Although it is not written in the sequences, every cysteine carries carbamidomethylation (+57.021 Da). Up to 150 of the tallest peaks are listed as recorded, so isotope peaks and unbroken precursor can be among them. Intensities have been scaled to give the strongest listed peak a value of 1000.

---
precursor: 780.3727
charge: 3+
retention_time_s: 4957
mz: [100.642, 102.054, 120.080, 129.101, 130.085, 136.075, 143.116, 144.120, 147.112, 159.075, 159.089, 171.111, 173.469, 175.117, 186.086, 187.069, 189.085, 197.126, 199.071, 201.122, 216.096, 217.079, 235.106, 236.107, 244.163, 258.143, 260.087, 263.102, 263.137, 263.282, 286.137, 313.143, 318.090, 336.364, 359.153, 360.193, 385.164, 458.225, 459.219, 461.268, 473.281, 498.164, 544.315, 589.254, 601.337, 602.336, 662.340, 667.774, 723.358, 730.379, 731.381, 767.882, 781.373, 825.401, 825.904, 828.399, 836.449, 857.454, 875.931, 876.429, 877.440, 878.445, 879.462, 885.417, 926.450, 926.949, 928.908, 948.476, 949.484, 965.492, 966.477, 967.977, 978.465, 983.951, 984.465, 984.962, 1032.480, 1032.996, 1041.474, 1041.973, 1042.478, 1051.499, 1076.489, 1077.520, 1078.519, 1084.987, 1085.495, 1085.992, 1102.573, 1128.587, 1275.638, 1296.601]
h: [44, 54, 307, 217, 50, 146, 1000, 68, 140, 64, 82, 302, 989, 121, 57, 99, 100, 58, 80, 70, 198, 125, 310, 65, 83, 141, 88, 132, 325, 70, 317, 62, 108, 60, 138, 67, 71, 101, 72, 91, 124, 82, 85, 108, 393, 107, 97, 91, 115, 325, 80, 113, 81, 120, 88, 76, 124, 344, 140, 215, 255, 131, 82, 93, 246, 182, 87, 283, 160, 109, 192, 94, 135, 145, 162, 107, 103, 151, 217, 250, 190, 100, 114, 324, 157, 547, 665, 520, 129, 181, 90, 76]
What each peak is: a2 at 143.12; y20 2+ 13C at 1085.50; y20 2+ at 1084.99; y20 2+ 13C2 at 1085.99; y6 at 601.34; y7 at 730.38; y10 at 1077.52; immonium F at 120.08; b2 at 171.11; y9 at 948.48; y8 at 877.44; y19 2+ 13C at 1041.97; y17 2+ at 926.45; y19 2+ at 1041.47; y16 2+ 13C at 876.43; y19 2+ 13C2 at 1042.48; y17 2+ 13C at 926.95; y9 13C at 949.48; y10 13C at 1078.52; y18 2+ at 983.95; b3 at 258.14; y16 2+ at 875.93; y8 13C at 878.45; internal DT at 217.08; y4 at 473.28; y1 at 175.12; y15 2+ at 825.40; y20-NH3 2+ at 1076.49; y14 2+ at 767.88; internal SDD at 318.09; y6 13C at 602.34; y19-H2O 2+ at 1032.48; internal DT-CO at 189.09; internal EG at 187.07; y15 2+ 13C at 825.90; y5 at 544.32; y7 13C at 731.38; internal DT-H2O at 199.07; internal LS at 201.12; a2 13C at 144.12; y3 at 360.19; internal EG-CO at 159.08; internal NA at 186.09; immonium E at 102.05
Best match: GLSDDTTDESLKEAFEGAINAR, probability 99%
Chemical formula: C97H155N27O40; Theoretical neutral mass: 2338.0925 Da; Mass error: +1.6 ppm; Measured neutral mass: 2338.096 Da; Order not shown by the fragments: G1-L2, E9-K12, N20-A21

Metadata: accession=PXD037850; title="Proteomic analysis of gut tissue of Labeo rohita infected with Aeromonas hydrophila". The sample is from Labeo rohita. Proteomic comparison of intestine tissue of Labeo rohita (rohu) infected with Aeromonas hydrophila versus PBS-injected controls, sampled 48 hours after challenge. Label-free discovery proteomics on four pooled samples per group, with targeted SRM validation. SDS lysis, FASP trypsin digestion, C18 tip cleanup; 1 ug peptides on Easy-nLC 1200 with Orbitrap Fusion, 120 min gradient, DDA, label-free quantification. The sample: material: intestine tissue; treatment: vehicle (PBS injection); time: 48 hours post infection. The proteins had been digested by trypsin. Acquisition: HCD on Orbitrap Fusion.